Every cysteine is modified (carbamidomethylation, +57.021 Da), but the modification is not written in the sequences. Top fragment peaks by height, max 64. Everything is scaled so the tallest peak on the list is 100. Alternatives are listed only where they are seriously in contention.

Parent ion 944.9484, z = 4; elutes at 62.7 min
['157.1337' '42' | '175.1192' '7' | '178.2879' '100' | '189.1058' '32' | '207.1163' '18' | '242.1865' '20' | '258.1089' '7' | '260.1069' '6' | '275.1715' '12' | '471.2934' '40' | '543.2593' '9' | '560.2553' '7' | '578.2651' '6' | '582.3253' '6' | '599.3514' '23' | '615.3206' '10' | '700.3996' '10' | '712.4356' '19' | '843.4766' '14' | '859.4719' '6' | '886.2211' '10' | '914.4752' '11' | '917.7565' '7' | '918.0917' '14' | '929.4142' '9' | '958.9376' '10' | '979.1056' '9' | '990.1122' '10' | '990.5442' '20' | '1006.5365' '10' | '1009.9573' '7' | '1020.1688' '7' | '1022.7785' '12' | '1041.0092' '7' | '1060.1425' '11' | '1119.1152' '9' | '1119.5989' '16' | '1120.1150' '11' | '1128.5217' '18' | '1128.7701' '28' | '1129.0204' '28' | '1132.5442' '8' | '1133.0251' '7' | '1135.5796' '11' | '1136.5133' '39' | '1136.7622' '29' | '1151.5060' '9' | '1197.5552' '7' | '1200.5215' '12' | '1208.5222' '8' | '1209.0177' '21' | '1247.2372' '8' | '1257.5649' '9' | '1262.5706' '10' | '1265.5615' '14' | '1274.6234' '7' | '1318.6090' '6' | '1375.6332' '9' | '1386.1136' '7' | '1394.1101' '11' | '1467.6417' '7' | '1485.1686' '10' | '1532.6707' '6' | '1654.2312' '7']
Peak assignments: 275.17 -> y3, 471.29 -> y5, 599.35 -> y6, 712.44 -> y7, 843.48 -> y8, 990.54 -> y9, 1119.60 -> y10, 1132.54 -> y31+++, 578.27 -> b5, 1151.51 -> b21++, 1209.02 -> b22++, 1265.56 -> b23++, 1394.11 -> b25++, 1467.64 -> b26++, 582.33 -> y6-NH3, 615.32 -> y11-H2O++, 560.26 -> b5-H2O
Best hit: YSMPVPM(+15.99)MNIIN(+0.98)GGEHADNNVDIQEFMIQPVGAK 40%; YSMPVPMM(+15.99)NIINGGEHADN(+0.98)NVDIQEFMIQPVGAK 10%; YSMPVPM(+15.99)MNIINGGEHADN(+0.98)NVDIQEFMIQPVGAK 10%; YSMPVPM(+15.99)MNIINGGEHADNN(+0.98)VDIQEFMIQPVGAK 10%; other 30%
Measured neutral mass: 3775.764 Da

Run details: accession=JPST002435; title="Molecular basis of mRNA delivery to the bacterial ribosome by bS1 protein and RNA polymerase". Organism(s): Escherichia coli. Whole-cell cross-linking of E. coli, RpoB pull-down, digestion, peptide size-exclusion chromatography fractionation; LC-MS/MS on Orbitrap Fusion Lumos. Experimental condition: fraction: peptide SEC fraction 5. Digestion: trypsin. The measurements used Orbitrap Fusion Lumos as the mass spectrometer and HCD for fragmentation.